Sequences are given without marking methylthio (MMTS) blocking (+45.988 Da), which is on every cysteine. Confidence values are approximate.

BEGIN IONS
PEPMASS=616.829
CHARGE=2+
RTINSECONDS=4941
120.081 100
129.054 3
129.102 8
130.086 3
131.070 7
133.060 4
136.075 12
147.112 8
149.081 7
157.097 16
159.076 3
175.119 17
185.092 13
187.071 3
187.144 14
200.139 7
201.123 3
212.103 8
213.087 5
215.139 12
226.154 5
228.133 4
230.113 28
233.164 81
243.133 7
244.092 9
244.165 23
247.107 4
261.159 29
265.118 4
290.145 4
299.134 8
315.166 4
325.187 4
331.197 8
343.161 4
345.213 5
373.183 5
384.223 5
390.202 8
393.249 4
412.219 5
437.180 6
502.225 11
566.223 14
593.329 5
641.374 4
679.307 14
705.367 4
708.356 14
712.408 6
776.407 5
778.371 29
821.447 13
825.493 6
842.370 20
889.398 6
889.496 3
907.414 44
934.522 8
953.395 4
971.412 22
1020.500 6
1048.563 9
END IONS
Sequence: SPNLIDFTTPK (confidence 99%)
Elemental formula: C56H89N13O18 | Monoisotopic mass: 1231.6449 Da | Share of listed intensity explained: 33% | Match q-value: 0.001 | Protein match: Uncharacterized protein (AXG93_2752s1650, A0A176VTM5) | Protein positions: 1023-1033 | Protein's organism: Marchantia polymorpha | Observed mass: 1231.643 Da | Residues whose order the peaks leave open: S1-P2, F7-T8
Fragment ions: {"F immonium": 120.081, "y1-H2O": 129.102, "y1-NH3": 130.086, "y1": 147.112, "a2": 157.097, "b2": 185.092, "y2-H2O": 226.154, "y2": 244.165, "b3": 299.134, "internal-PNL": 325.187, "y3": 345.213, "a4": 384.223, "b4": 412.219, "y5": 593.329, "y6": 708.356, "y7": 821.447, "y8": 934.522, "y9": 1048.563}
Likely co-fragmented peptide: FLEYLEM[Oxidation]DR/2 at m/z 616.29, with y1 175.119, b2 261.159, y2 290.145, b3 390.202, y3 437.180, y4 566.223, y5 679.307, y6 842.370, y7 971.412

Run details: The sample comes from Marchantia polymorpha. Protein cleavage by trypsin. Precursors were fragmented using HCD; instrument: Orbitrap Exploris 480.